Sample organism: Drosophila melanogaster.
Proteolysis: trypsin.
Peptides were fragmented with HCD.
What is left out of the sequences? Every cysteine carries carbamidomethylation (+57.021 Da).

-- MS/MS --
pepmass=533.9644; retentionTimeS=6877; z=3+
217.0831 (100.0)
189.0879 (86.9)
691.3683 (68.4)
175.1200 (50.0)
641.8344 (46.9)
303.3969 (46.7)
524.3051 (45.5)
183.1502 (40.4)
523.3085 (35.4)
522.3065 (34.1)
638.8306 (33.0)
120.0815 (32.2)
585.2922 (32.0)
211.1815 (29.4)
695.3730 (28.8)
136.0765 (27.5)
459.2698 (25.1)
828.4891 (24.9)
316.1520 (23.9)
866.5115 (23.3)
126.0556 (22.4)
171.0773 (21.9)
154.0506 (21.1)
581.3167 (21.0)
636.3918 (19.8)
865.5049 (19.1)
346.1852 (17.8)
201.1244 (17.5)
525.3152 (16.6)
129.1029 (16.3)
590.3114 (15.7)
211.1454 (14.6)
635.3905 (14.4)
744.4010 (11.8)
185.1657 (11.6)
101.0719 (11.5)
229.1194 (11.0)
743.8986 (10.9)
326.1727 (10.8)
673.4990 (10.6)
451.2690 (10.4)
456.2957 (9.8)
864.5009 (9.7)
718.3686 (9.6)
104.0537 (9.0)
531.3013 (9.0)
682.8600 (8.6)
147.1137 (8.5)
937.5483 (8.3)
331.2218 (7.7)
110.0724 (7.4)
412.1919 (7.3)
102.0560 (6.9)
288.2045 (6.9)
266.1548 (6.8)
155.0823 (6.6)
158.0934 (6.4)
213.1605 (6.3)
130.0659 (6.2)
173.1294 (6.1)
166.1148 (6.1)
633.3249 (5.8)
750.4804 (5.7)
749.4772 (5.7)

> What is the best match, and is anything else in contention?
LPLDLSTLTDAERR
ID confidence: near certain, 99%
Not ruled out: none close

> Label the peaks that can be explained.
imm. E at 102.06, y1-NH3+ at 158.09, y2++ at 166.11, y1+ at 175.12, a2+ at 183.15, b2+ at 211.15, y4++ at 266.15, y2+ at 331.22, y4+ at 531.30, y10++ at 581.32, y11++ at 638.83, y12++ at 695.37, y13++ at 743.90, y13++ M+1 at 744.40

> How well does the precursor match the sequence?
From the calculated m/z, 533.9615, an error of +5.4 ppm follows.

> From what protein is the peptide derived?
Large ribosomal subunit protein mL55 (mRpL55, Q9VE04), residues 60 to 73.